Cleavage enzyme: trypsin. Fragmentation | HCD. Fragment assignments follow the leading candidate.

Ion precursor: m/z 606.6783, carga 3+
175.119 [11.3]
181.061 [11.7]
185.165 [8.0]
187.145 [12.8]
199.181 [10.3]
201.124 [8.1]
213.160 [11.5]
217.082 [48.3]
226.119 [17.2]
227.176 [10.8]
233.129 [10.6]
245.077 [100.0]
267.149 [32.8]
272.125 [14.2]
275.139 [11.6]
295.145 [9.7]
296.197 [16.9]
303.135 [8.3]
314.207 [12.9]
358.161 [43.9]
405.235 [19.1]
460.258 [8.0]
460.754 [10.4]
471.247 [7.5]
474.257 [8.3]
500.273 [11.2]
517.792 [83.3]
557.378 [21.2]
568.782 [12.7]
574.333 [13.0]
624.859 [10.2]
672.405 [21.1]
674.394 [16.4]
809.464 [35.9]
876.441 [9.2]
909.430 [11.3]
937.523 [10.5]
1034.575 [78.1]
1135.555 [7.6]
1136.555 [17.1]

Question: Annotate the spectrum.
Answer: y1 = 175.119, y5 = 557.378, y6 = 672.405, y7 = 809.464, y7²⁺ = 405.235, y8 = 937.523, y9 = 1034.575, y9²⁺ = 517.792, y10²⁺ = 574.333, y11²⁺ = 624.859, y12²⁺ = 674.394, b2 = 245.077, b3 = 358.161, b4 = 471.247, y8-H2O²⁺ = 460.258, y8-NH3²⁺ = 460.754, a2 = 217.082, internal LV-CO = 185.165, internal LL-CO = 199.181, internal VT = 201.124, internal LV = 213.160, internal PQ = 226.119, internal LL = 227.176, internal LVT-H2O = 296.197, internal LVT = 314.207

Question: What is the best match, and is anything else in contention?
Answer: DELLVTLPQHDAVIVR - 0.99

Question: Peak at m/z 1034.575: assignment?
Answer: m/z 1034.575, ion y9, the last 9 residues (PQHDAVIVR), charge 1+.

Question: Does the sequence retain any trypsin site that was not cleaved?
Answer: None present.

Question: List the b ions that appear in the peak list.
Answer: b2, b3 and b4.